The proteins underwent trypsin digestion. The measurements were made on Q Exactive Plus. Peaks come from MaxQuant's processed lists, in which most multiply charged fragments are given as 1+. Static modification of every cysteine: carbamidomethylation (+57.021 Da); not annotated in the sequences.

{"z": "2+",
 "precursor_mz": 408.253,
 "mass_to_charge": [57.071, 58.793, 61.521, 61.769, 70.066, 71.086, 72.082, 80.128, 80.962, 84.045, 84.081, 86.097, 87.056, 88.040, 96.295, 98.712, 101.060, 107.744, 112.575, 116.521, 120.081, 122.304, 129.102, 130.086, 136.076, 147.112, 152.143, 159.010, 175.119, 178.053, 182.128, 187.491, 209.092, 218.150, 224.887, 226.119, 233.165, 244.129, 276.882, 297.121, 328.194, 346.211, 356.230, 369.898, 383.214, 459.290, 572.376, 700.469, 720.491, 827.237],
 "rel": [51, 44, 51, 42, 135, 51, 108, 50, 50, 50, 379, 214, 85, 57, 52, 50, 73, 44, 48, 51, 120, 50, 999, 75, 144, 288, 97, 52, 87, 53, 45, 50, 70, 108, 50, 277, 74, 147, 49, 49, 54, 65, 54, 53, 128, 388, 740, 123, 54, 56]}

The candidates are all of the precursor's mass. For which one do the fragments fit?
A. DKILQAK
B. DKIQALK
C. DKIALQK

(A)
Count of matched b and y ions: 7 for A, 5 for B and 5 for C.

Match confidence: 99%
Fragment ions: imm Q-NH3 = 84.045 | imm K-NH3 = 84.081 | imm L/I = 86.097 | a1 = 88.040 | y1-H2O = 129.102 | y1-NH3 = 130.086 | y1 = 147.112 | y2 = 218.150 | b2-H2O = 226.119 | b2 = 244.129 | y3 = 346.211 | y4 = 459.290 | y5 = 572.376 | y6 = 700.469